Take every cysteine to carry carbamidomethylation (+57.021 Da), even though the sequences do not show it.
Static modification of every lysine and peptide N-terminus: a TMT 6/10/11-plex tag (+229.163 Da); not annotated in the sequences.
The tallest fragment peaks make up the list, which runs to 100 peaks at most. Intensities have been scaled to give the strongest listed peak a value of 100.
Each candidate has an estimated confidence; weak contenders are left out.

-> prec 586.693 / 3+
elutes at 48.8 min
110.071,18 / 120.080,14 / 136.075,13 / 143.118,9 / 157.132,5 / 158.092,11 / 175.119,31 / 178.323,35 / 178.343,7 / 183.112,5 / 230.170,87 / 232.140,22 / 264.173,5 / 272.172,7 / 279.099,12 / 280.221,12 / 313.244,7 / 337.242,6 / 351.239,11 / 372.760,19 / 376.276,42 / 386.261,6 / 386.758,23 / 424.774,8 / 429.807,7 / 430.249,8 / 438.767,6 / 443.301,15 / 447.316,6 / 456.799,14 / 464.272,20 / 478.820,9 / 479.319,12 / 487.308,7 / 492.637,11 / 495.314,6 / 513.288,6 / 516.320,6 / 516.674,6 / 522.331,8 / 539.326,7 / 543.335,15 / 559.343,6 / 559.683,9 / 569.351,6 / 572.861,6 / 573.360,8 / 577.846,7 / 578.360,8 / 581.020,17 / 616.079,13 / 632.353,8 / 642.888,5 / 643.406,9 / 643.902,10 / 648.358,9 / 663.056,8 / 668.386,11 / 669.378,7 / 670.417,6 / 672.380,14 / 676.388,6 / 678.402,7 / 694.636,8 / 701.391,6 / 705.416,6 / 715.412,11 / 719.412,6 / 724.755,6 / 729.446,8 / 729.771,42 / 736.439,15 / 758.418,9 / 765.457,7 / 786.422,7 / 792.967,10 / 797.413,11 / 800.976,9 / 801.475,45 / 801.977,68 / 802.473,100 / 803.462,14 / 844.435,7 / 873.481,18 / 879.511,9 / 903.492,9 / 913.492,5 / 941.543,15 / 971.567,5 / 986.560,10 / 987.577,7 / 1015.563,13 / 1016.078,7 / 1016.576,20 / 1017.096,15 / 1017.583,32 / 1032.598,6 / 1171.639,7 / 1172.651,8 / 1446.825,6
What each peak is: y1+ +R = 175.119; y6+ = 715.412; y8+ +AS = 873.481; y9+ +L = 986.560; y11+ +NA = 1171.639; b2++ +KN = 351.239; b3++ +A = 386.758; b4++ +L = 443.301; b5++ +A = 478.820; b6++ +S = 522.331; b8++ +EI = 643.406; y1-NH3+ = 158.092; y5-NH3+ = 569.351; b7-H2O++ = 577.846; precursor-NH3+++ = 581.020; whole tag = 230.170; b8++ 13C = 643.902; y11+ 13C = 1172.651
Candidate peptides:
  KNALASEIQGLR | 90%
PTMs: only the fixed ones
Formula: C71[13C]8H138N20[15N]2O22
Bonds covered: 8 of 11
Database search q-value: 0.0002
Protein: Multiple PDZ domain protein (MPDZ, O75970)
Protein positions: 1850-1861
Neutral mass: 1757.057 Da
Residues whose order the peaks leave open: E7-I8, Q9-L11

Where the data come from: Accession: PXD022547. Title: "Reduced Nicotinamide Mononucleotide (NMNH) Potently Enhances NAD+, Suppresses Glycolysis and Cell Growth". The origin of the sample is Homo sapiens. Recorded for this sample: material: cultured cells. The sample was digested using trypsin. Mass spectrometer Orbitrap Fusion Lumos, fragmentation HCD.